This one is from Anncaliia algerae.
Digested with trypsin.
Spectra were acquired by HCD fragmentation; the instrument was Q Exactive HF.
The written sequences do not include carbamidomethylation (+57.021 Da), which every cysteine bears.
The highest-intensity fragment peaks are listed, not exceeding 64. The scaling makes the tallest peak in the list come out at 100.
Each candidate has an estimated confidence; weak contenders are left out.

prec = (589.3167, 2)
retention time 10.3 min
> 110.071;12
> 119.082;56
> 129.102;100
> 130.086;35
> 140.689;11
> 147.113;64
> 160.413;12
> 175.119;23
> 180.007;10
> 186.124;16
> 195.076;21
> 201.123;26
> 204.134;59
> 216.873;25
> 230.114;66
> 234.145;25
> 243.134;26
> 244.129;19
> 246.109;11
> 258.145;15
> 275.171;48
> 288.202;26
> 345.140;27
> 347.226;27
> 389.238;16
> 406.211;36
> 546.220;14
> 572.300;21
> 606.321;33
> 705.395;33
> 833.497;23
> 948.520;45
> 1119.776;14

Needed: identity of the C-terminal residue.
It is lysine (K).

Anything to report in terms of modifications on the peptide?
No modification to report.

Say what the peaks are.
{"147.113": "y1", "204.134": "y2", "275.171": "y3", "406.211": "y4", "606.321": "y6", "705.395": "y7", "833.497": "y8", "948.520": "y9", "230.114": "b2", "345.140": "b3", "572.300": "b5", "129.102": "y1-H2O", "130.086": "y1-NH3", "186.124": "y2-H2O", "258.145": "y3-NH3", "201.123": "VT internal", "244.129": "DK internal"}

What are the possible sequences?
TQDKVTVMAGK
Certainty: 99%

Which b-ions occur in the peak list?
b2, b3 and b5.

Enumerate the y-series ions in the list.
y1, y2, y3, y4, y6, y7, y8 and y9.

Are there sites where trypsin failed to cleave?
Yes; the enzyme missed 1, after K4.

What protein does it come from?
Ribosomal protein L24 (H312_03322, A0A059EX28), residues 51 to 61.